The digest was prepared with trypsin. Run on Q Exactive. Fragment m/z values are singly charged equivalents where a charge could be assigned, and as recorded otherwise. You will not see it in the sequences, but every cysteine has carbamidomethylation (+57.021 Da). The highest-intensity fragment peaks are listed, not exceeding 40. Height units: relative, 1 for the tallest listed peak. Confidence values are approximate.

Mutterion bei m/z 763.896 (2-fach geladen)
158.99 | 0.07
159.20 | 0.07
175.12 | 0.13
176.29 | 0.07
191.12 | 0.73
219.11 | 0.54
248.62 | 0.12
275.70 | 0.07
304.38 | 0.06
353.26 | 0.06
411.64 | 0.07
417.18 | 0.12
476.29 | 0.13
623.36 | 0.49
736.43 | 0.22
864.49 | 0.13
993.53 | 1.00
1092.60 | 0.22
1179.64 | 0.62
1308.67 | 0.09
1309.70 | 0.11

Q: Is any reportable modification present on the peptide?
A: No, there is none to report.

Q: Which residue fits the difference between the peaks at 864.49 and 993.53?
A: Gap of 129.04 observed, consistent with residue mass 129.04 for glutamate (E).

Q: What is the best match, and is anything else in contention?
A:
* AFESVEQIFSTIR, confident, 99%

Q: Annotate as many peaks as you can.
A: 175.12 y1; 191.12 a2; 219.11 b2; 417.18 b4-H2O; 476.29 y4; 623.36 y5; 736.43 y6; 864.49 y7; 993.53 y8; 1092.60 y9; 1179.64 y10; 1308.67 y11

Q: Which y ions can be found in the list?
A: y1, y4, y5, y6, y7, y8, y9, y10 and y11.

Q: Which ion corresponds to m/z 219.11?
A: m/z 219.11 is assigned as b2, that is, the first 2 residues (AF), charge 1+.

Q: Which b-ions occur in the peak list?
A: b2.